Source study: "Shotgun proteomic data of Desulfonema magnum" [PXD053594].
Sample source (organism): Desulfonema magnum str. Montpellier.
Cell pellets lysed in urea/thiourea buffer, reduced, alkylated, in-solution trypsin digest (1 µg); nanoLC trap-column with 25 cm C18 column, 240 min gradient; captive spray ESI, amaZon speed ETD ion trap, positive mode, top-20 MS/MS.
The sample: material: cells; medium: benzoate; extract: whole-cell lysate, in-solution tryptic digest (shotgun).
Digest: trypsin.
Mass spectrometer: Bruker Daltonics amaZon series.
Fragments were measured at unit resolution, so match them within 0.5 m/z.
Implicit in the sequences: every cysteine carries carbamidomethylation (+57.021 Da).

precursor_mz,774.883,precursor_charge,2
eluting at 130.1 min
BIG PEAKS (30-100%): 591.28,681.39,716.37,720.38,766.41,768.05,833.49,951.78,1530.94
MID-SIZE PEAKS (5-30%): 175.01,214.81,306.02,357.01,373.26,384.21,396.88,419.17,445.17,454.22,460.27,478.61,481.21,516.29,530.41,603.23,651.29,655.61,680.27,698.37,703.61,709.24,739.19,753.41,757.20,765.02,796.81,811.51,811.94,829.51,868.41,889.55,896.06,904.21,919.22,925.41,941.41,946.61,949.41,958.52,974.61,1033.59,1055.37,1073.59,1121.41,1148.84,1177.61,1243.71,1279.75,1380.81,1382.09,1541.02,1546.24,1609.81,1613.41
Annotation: 373.26 is a4, 384.21 is b4-NH3, 419.17 is y3, 516.29 is b5, 591.28 is y5, 603.23 is b6, 698.37 is b7-H2O, 716.37 is b7, 720.38 is y6, 811.51 is b8-H2O, 829.51 is b8, 833.49 is y7, 946.61 is y8, 958.52 is b9, 1033.59 is y9, 1073.59 is b10, 1243.71 is b12, 1279.75 is y11, 1380.81 is y12
Assignment: APTMDSLIEDGIMR (confidence 99%)
PTMs: none
Chemical formula: C64H109N17O23S2
Matched intensity: 43%
Backbone bonds with an ion: 10 of 13
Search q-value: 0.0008
Taxon: Desulfonema magnum